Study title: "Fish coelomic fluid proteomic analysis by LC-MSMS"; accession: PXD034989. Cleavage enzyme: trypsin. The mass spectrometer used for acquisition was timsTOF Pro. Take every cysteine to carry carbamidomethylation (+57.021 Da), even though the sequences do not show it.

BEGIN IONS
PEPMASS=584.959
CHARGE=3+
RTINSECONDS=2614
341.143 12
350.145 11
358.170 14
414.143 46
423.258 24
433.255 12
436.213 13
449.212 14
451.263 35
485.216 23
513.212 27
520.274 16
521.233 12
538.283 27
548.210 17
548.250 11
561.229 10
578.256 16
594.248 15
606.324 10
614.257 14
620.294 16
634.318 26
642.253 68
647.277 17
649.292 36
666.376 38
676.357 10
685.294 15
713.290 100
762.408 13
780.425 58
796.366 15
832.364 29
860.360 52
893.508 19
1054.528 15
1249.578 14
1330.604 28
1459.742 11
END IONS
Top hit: M[+15.9949]EHVEAFINKDYLK, very strong, 99%
PTMs: oxidation on M1 | Chemical formula: C79H121N19O24S | Share of listed intensity explained: 74%
Fragment assignments:
mz,ion
350.145,b3-CH4SO
358.170,internal NKD
414.143,b3
423.258,y3
449.212,b4-CH4SO
485.216,a4
513.212,b4
520.274,y4-H2O
521.233,internal NKDY
538.283,y4
578.256,b5-CH4SO
614.257,a5
642.253,b5
649.292,b6-CH4SO
666.376,y5
685.294,a6
713.290,b6
762.408,y6-H2O
780.425,y6
832.364,a7
860.360,b7
893.508,y7
1330.604,b11
1459.742,y12-NH3